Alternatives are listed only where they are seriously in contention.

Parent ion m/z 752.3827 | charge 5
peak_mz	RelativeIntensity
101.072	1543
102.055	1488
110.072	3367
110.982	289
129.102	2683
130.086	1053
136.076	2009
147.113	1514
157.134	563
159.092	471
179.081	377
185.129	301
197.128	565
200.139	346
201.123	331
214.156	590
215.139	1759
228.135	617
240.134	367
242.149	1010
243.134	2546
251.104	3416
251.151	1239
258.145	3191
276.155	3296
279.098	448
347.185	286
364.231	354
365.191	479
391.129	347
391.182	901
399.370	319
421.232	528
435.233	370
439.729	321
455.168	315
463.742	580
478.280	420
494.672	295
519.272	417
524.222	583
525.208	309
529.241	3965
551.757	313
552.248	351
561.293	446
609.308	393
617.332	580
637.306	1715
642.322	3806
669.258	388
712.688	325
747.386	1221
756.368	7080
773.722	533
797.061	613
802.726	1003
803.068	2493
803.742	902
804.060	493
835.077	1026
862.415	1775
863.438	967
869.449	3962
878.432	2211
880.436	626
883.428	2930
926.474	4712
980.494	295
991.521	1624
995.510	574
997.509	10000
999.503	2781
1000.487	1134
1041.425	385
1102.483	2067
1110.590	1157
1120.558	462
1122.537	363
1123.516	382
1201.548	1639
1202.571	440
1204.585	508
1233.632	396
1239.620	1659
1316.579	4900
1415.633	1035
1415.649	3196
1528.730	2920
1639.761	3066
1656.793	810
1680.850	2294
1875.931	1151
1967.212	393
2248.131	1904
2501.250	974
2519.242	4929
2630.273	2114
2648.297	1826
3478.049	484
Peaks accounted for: 147.113 (y1), 276.155 (y2), 391.182 (y3), 519.272 (y4), 747.386 (y6), 862.415 (y7), 1102.483 (y9), 1201.548 (y10), 1316.579 (y11), 1415.649 (y12), 1528.730 (y13), 1656.793 (y14), 2248.131 (y19), 773.722 (y20+++), 802.726 (y21+++), 2519.242 (y22), 2648.297 (y23), 883.428 (y23+++), 279.098 (b2), 529.241 (b4), 642.322 (b5), 756.368 (b6), 869.449 (b7), 435.233 (b7++), 926.474 (b8), 463.742 (b8++), 997.509 (b9), 1110.590 (b10), 1239.620 (b11), 1875.931 (b17), 1204.585 (b32+++), 129.102 (y1-H2O), 130.086 (y1-NH3), 258.145 (y2-H2O), 365.191 (y6-H2O++), 1639.761 (y14-NH3), 2501.250 (y22-H2O), 2630.273 (y23-H2O), 980.494 (b9-NH3), 251.104 (a2), 157.134 (int. AL-CO), 185.129 (int. AL), 200.139 (int. IN-CO), 201.123 (int. LS), 214.156 (int. LQ-CO), 215.139 (int. LE-CO), 228.135 (int. IN), 242.149 (int. LQ), 243.134 (int. LE), 251.151 (int. IH), 455.168 (int. DVCH), 478.280 (int. IHIN), 101.072 (imm(Q)), 102.055 (imm(E)), 110.072 (imm(H)), 136.076 (imm(Y))
Candidate sequences:
1) DYIHINIGALELSANHNILQIVDVCHDVEKDEK (99%)
Mods: none | Molecular formula: C164H261N45O54S | Theoretical neutral mass: 3756.8781 Da | Error: -0.3 ppm | Share of listed intensity explained: 78% | Protein: Probable ATP-dependent RNA helicase DDX5 (DDX5, P17844) | Neutral mass: 3756.877 Da | Stretches of unproven order: D1-Y2, I3-H4, N15-N17, C25-H26, V28-E29

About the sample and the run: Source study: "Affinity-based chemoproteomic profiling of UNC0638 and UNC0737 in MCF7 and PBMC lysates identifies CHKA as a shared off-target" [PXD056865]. The sample comes from Homo sapiens. Experimental condition: strain: MCF7; material: whole cell lysate; extract: affinity pull-down on immobilised UNC0965 (biotinylated UNC0638). The protein sample was treated with trypsin for digestion. Acquisition instrument: Q Exactive. Where isotope peaks gave a fragment's charge, it was converted to its singly charged m/z.